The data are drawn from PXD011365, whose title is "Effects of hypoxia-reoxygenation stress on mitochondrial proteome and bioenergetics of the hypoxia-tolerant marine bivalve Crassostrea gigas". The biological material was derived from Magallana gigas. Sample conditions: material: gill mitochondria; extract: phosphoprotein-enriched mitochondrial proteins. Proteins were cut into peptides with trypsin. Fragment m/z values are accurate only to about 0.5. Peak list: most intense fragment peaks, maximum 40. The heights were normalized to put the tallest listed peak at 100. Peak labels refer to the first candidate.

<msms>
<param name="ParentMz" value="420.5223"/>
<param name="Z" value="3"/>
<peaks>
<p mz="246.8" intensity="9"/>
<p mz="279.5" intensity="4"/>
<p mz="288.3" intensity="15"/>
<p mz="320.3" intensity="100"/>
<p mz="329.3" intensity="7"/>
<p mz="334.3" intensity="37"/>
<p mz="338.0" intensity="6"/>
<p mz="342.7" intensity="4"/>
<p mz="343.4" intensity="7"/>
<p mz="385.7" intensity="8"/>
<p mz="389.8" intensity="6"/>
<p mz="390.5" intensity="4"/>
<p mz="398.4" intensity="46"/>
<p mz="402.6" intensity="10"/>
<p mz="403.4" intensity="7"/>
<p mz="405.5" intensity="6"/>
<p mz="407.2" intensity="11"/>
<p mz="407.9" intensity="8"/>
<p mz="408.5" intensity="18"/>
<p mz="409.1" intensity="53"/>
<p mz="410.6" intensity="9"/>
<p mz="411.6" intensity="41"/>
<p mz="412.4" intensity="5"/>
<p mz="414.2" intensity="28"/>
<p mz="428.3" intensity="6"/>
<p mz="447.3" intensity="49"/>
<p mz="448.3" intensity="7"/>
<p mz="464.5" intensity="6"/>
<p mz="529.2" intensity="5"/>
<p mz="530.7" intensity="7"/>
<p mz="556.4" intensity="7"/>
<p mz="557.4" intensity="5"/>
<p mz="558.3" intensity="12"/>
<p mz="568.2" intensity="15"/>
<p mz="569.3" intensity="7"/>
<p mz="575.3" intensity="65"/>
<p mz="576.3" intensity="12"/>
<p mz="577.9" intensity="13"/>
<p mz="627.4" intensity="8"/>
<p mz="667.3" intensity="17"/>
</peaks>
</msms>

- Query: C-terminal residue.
  That is lysine (K).

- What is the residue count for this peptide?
  Number of residues: 11.

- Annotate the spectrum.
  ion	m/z
y4	447.3
y5	575.3
y5^2	288.3
y6^2	338.0
b6^2	343.4
b7^2	407.2
b5-H2O	568.2
b6-H2O	667.3
b6-H2O^2 or y9^3	334.3
b3 or b7-H2O^2	398.4
y5-NH3 or a5	558.3
y4 M+1	448.3
b5-H2O M+1	569.3
y5 M+1	576.3

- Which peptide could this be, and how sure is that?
  EMHGMVQDQGK
Confidence in the match: very high, 99%
Other contenders: none

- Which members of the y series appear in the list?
  y4, y5 and y6.

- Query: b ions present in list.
  b6 and b7.